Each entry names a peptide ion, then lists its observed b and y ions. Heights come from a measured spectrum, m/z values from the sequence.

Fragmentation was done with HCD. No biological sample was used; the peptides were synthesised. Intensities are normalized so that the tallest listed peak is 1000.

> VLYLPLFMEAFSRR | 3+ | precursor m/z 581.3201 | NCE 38
175.119/188 [y1]
213.160/314 [b2]
318.682/12 [y5++]
376.223/72 [b3]
383.204/19 [y6++]
418.252/16 [y3]
448.724/25 [y7++]
522.258/112 [y8++]
565.320/15 [y4]
578.800/91 [y9++]
627.327/1000 [y10++]
636.358/52 [y5]
683.869/213 [y11++]
765.400/509 [y6]
765.400/509 [y12++]
821.942/97 [y13++]
896.441/38 [y7]
1043.509/60 [y8]
1156.593/21 [y9]
1253.646/70 [y10]

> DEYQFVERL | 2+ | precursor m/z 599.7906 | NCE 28
132.102/7 [y1]
245.077/504 [b2]
258.661/4 [y4++]
288.203/107 [y2]
396.224/25 [y6++]
408.140/127 [b3]
417.246/208 [y3]
477.756/100 [y7++]
516.314/372 [y4]
534.243/13 [b8++]
536.199/73 [b4]
663.382/1000 [y5]
683.267/58 [b5]
782.336/12 [b6]
791.441/574 [y6]
954.504/371 [y7]
1067.479/10 [b8]

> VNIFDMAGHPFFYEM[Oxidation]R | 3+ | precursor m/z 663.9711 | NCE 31
175.119/44 [y1]
214.119/1000 [b2]
322.154/93 [y2]
327.203/128 [b3]
451.197/31 [y3]
503.229/73 [y7++]
571.758/74 [y8++]
600.269/64 [y9++]
614.260/66 [y4]
635.787/102 [y10++]
701.308/198 [y11++]
758.821/334 [y12++]
761.329/94 [y5]
832.355/496 [y13++]
888.897/195 [y14++]
908.397/64 [y6]
945.919/76 [y15++]
1005.450/761 [y7]
1142.509/35 [y8]
1199.530/83 [y9]
1270.567/33 [y10]

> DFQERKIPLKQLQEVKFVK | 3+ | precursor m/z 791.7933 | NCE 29
147.113/775 [y1]
246.181/456 [y2]
263.103/74 [b2]
375.231/66 [y6++]
393.250/425 [y3]
459.246/228 [b7++]
507.772/172 [b8++]
521.345/263 [y4]
559.832/101 [y9++]
564.314/237 [b9++]
620.413/153 [y5]
623.880/301 [y10++]
628.362/1000 [b10++]
676.305/137 [b5]
692.391/592 [b11++]
728.948/491 [y12++]
748.933/595 [b12++]
804.400/297 [b6]
812.962/288 [b13++]
877.514/690 [y7]
917.484/880 [b7]
927.018/591 [b15++]
990.598/552 [y8]
991.065/323 [b16++]
1064.599/351 [b17++]
1114.134/373 [b18++]
1118.657/384 [y9]
1127.621/248 [b9]
1246.752/97 [y10]
1255.716/138 [b10]

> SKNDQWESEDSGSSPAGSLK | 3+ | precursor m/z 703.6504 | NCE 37
147.113/331 [y1]
216.134/196 [b2]
260.197/118 [y2]
286.674/164 [y6++]
330.177/123 [b3]
347.229/176 [y3]
404.250/356 [y4]
445.204/85 [b4]
475.287/125 [y5]
572.340/1000 [y6]
573.263/143 [b5]
659.372/410 [y7]
746.404/260 [y8]
759.342/110 [b6]
803.426/378 [y9]
888.385/69 [b7]
890.458/291 [y10]
975.417/61 [b8]
1005.485/225 [y11]
1221.559/61 [y13]

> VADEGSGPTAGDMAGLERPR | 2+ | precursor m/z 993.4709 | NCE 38
171.113/275 [b2]
175.119/270 [y1]
272.172/712 [y2]
286.140/365 [b3]
428.273/326 [y3]
472.204/56 [b5]
685.846/302 [y13++]
714.357/337 [y14++]
757.873/76 [y15++]
786.383/571 [y16++]
850.905/1000 [y17++]
908.418/173 [y18++]
929.499/802 [y8]
1101.547/105 [y10]
1172.584/84 [y11]

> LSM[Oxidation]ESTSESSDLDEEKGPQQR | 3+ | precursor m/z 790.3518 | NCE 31
175.119/136 [y1]
201.123/135 [b2]
348.159/70 [b3]
528.289/186 [y4]
585.310/825 [y5]
600.304/172 [y10++]
657.818/56 [y11++]
701.334/149 [y12++]
713.405/265 [y6]
744.850/367 [y13++]
809.371/269 [y14++]
842.448/142 [y7]
852.887/695 [y15++]
903.411/567 [y16++]
946.927/1000 [y17++]
971.490/169 [y8]
1011.448/693 [y18++]
1084.966/76 [y19++]
1086.517/234 [y9]
1128.482/135 [y20++]
1199.601/106 [y10]
1314.628/89 [y11]
1401.661/65 [y12]
1488.693/84 [y13]

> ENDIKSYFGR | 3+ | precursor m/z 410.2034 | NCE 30
175.119/142 [y1]
190.108/52 [y3++]
232.140/434 [y2]
244.093/11 [b2]
271.640/10 [y4++]
344.169/11 [b6++]
359.120/15 [b3]
379.203/1000 [y6++]
379.209/1000 [y3]
435.745/61 [y7++]
493.259/65 [y8++]
542.272/243 [y4]
550.280/35 [y9++]
629.304/632 [y5]
757.399/140 [y6]
870.483/5 [y7]

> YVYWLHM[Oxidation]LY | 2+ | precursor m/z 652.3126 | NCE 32
182.081/195 [y1]
263.139/1000 [b2]
295.165/56 [y2]
426.202/170 [b3]
431.716/23 [b6++]
439.715/11 [y6++]
442.201/185 [y3]
505.234/19 [b7++]
521.247/49 [y7++]
579.260/732 [y4]
612.282/57 [b4]
692.344/378 [y5]
725.366/40 [b5]
862.425/48 [b6]
878.423/322 [y6]
1009.460/75 [b7]
1041.486/628 [y7]
1122.544/23 [b8]
1140.555/85 [y8]

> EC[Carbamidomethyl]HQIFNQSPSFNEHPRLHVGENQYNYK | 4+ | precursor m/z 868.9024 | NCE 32
147.113/200 [y1]
310.176/210 [y2]
424.219/135 [y3]
427.139/313 [b3]
555.198/668 [b4]
587.282/318 [y4]
668.282/531 [b5]
777.042/331 [y19+++]
809.410/495 [y13++]
815.350/238 [b6]
829.384/160 [y6]
877.940/197 [y14++]
929.393/167 [b7]
942.461/173 [y15++]
999.482/264 [y16++]
1015.448/422 [y8]
1057.452/190 [b8]
1073.017/181 [y17++]
1165.059/1000 [y19++]
1208.575/291 [y20++]
1617.813/174 [y13]

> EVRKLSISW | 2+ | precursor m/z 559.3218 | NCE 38
205.097/969 [y1]
229.118/19 [b2]
292.129/1000 [y2]
313.703/22 [b5++]
357.219/51 [b6++]
367.216/27 [y6++]
385.219/141 [b3]
413.761/30 [b7++]
457.277/72 [b8++]
494.801/46 [y8++]
513.314/160 [b4]
626.398/157 [b5]
713.430/520 [b6]
733.424/7 [y6]
826.515/290 [b7]
889.525/37 [y7]
913.547/176 [b8]
988.594/13 [y8]

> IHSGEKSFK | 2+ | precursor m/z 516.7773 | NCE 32
147.113/703 [y1]
251.150/688 [b2]
381.213/72 [y3]
460.235/1000 [y8++]
782.404/893 [y7]
886.442/75 [b8]

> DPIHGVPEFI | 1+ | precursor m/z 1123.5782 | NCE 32
279.170/47 [y2]
326.171/61 [b3]
463.230/319 [b4]
505.266/181 [y4]
520.251/1000 [b5]
604.334/27 [y5]
619.320/759 [b6]
798.414/156 [y7]
992.484/36 [b9]
1008.551/82 [y9]